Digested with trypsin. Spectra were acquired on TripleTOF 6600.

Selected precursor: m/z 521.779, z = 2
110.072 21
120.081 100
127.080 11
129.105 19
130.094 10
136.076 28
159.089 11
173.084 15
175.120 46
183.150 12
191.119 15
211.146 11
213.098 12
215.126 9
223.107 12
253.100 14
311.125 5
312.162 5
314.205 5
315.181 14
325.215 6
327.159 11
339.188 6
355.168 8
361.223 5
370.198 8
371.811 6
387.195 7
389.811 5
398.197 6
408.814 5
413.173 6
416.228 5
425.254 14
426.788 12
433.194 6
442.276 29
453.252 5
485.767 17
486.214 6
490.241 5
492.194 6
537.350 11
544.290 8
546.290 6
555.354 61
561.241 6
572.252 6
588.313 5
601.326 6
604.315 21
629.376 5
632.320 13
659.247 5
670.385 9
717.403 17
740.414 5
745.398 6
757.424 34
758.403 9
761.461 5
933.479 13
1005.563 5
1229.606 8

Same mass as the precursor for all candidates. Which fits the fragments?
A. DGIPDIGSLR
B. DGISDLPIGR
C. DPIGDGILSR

B fits best.

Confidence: 99%
What each peak is:
| m/z | ion |
|---|---|
| 175.120 | y1 +R |
| 442.276 | y4 +PIG |
| 555.354 | y5 +L |
| 670.385 | y6 +D |
| 757.424 | y7 +S |
| 425.254 | y4-NH3 |